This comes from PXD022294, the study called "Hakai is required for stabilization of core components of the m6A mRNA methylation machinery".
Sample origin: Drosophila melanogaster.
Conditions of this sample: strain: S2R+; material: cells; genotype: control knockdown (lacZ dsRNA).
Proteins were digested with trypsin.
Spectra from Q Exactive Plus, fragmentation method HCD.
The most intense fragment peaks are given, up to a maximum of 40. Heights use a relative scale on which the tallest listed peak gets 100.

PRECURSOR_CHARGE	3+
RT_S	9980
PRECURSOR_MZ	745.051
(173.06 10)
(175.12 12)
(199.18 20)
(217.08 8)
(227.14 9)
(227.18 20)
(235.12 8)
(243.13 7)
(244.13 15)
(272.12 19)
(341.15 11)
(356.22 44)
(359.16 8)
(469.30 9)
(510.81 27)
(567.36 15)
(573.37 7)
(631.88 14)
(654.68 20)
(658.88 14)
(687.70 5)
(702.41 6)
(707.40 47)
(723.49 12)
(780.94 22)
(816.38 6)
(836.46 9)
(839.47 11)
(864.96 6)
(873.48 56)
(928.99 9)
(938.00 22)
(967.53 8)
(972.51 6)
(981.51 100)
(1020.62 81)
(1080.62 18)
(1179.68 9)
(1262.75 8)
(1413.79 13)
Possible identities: {"DGVSEGQFPHVLQHELTAIR": "confident"}
Mods: none
Backbone bonds with an ion: 14 of 19
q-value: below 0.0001
Protein: Protein argonaute-1 (AGO1, Q32KD4)
Taxon: Drosophila melanogaster
Order taken from the database: D1-G2, G6-Q7, L16-I19
Peak annotations: [(175.12, "y1"), (573.37, "y5"), (702.41, "y6"), (839.47, "y7"), (967.53, "y8"), (1080.62, "y9"), (1179.68, "y10"), (658.88, "y11^2"), (1413.79, "y12"), (707.40, "y12^2"), (780.94, "y13^2"), (873.48, "y15^2"), (938.00, "y16^2"), (981.51, "y17^2"), (654.68, "y17^3"), (687.70, "y18^3"), (173.06, "b2"), (272.12, "b3"), (359.16, "b4"), (836.46, "y14-17^2"), (864.96, "y15-17^2"), (928.99, "y16-18^2"), (972.51, "y17-18^2"), (341.15, "b4-18"), (244.13, "a3"), (217.08, "internal-SE"), (235.12, "internal-PH"), (243.13, "internal-EL")]